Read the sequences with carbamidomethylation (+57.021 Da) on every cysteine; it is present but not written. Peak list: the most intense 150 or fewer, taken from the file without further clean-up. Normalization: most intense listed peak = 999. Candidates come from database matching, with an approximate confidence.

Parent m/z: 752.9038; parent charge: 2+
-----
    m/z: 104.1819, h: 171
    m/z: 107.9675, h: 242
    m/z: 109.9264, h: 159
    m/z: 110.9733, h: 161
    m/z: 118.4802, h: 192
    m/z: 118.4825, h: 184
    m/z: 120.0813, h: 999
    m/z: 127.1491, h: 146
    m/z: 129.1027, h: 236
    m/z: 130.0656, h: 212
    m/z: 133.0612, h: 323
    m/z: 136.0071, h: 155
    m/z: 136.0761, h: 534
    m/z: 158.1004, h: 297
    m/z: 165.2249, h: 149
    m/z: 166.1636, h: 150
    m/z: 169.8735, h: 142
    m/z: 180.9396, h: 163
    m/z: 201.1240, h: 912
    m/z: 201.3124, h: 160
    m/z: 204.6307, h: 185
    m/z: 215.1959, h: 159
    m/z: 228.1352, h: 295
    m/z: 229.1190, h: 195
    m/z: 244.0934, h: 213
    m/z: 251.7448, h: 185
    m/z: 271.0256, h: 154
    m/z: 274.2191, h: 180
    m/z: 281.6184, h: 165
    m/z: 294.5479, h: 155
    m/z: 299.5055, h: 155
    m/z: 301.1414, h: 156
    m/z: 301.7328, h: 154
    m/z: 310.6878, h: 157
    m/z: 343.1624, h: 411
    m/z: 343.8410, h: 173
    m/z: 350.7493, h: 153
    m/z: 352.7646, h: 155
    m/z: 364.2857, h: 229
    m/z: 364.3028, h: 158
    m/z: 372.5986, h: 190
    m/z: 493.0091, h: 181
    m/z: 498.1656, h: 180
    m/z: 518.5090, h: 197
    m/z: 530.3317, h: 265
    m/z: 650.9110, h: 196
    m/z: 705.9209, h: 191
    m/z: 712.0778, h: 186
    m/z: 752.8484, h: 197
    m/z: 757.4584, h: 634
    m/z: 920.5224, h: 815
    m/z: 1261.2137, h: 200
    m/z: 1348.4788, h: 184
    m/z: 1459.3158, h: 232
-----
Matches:
1. EVENLYNIEILR: good
Formula: C67H109N17O22; Monoisotopic mass: 1503.7933 Da; Precursor mass error: -0.2 ppm; Cleavages seen: 4 of 11; Residues the ladder does not order: E1-V2, E3-L5, N7-I8, E9-R12
Peak annotations: Y immonium at 136.0761; a(2) at 201.1240; b(2) at 229.1190; int VEN at 343.1624; y(4) at 530.3317; y(6) at 757.4584; y(7) at 920.5224

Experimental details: The sample originates from Mus musculus. Digested with trypsin. Note that the instrument was Q Exactive HF. These are deconvoluted peaks, so an ion of higher charge, the precursor included, can appear at its 1+ m/z.